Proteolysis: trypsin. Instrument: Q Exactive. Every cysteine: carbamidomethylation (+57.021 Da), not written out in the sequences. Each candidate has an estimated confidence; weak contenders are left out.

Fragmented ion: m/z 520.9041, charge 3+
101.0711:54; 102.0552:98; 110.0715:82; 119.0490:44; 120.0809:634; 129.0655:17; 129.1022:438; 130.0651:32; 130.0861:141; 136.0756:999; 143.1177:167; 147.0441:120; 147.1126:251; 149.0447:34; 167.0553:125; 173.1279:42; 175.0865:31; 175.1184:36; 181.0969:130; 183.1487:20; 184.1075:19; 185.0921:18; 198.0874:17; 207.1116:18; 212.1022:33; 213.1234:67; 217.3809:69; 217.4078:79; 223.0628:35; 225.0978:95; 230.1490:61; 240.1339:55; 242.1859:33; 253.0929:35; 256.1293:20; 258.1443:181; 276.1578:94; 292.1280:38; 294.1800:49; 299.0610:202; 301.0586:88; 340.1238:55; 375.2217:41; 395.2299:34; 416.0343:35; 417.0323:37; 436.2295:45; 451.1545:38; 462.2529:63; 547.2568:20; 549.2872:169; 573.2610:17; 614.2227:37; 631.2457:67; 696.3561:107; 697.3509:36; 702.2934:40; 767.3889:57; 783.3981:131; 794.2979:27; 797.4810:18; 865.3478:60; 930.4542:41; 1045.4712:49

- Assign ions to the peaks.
  147.11 y1+, 276.16 y2+, 375.22 y3+, 462.25 y4+, 549.29 y5+, 696.36 y6+, 767.39 y7+, 930.45 y8+, 1045.47 y9+, 292.13 b2+, 631.25 b5+, 794.30 b6+, 865.35 b7+, 129.10 y1-H2O+, 130.09 y1-NH3+, 258.14 y2-H2O+, 614.22 b5-NH3+, 225.10 int. SH, 253.09 int. HD, 340.12 int. SHD, 101.07 imm(Q), 102.06 imm(E), 110.07 imm(H), 120.08 imm(F), 136.08 imm(Y)

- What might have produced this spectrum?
  1. YQSHDYAFSSVEK (confidence 0.99)

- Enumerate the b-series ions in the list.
  b2, b5, b6 and b7.